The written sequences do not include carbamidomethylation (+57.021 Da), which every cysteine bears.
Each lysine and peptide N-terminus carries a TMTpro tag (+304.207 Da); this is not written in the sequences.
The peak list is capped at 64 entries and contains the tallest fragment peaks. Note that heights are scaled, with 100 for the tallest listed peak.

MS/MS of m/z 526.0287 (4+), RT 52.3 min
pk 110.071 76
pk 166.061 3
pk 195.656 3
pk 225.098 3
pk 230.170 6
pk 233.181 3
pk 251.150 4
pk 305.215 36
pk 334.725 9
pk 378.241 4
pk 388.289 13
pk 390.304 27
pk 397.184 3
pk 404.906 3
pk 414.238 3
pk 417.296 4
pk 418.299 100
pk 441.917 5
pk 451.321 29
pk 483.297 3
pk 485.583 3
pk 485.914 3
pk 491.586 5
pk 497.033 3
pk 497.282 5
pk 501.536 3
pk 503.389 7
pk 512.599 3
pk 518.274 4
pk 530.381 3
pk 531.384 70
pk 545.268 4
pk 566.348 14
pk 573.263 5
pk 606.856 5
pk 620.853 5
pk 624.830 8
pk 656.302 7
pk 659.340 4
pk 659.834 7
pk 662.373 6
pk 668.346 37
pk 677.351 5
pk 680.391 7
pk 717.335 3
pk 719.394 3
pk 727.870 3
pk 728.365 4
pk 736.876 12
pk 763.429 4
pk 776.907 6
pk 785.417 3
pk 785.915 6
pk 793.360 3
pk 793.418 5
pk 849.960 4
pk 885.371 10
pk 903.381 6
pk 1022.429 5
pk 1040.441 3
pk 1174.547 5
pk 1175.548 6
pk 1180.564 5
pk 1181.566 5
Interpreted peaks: 110.071 is imm(H), 225.098 is internal-HS, 251.150 is internal-IH, 305.215 is whole tag, 334.725 is b3^2+, 378.241 is b4^2+, 390.304 is a1, 414.238 is b8^3+, 418.299 is b1, 451.321 is y1, 483.297 is b6-NH3^2+, 501.536 is precursor-H3PO4^4+, 503.389 is a2, 531.384 is b2, 566.348 is y2, 620.853 is b8^2+, 624.830 is y8-H3PO4^2+, 668.346 is y9-H3PO4^2+, 680.391 is y3, 717.335 is y9^2+, 719.394 is b10-H3PO4^2+, 736.876 is y10-H3PO4^2+, 763.429 is y4-H3PO4, 776.907 is b11-H3PO4^2+, 793.418 is y11-H3PO4^2+
Top hit: IIHSAREET(+79.97)NDK - 0.99
Modified residues: phosphorylation on T9; Matched intensity: 72%; Bonds covered: 8 of 11

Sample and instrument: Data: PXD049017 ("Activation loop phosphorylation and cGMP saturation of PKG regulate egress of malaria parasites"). The sample derives from Plasmodium falciparum 3D7. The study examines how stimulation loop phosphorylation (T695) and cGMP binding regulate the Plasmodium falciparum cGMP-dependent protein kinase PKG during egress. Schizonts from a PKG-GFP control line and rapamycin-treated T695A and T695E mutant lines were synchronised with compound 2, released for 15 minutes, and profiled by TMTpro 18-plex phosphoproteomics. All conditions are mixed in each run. Sample details: strain: 3D7; material: schizonts; treatment: compound 2 for 2 h then washout for 15 min; extract: phosphopeptides (SMOAC TiO2 and Fe-NTA), high pH reversed-phase fraction; tmt mix: PKG-GFP control, pkg T695A and pkg T695E lines (rapamycin treated), 3 biological x 2 technical replicates; fraction: 4. The enzyme used for digestion was trypsin. Mass spectrometer: Orbitrap Eclipse. Fragmentation method: HCD.